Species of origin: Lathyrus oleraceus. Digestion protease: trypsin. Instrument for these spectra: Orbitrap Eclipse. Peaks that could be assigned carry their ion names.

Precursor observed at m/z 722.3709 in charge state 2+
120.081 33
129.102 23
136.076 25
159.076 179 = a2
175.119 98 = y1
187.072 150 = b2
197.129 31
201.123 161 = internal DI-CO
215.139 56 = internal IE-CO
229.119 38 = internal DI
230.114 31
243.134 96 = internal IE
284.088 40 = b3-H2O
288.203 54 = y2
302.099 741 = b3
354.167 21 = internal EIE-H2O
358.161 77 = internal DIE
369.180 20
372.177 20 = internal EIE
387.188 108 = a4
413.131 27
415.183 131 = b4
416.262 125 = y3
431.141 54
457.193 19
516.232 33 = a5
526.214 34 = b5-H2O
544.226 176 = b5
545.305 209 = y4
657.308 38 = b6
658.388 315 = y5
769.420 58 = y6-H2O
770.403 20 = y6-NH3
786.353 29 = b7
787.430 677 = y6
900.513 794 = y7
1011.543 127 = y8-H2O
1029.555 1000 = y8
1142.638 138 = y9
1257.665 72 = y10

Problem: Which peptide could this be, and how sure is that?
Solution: DADIEIELEQLR
Probability: 99%
Other contenders: none found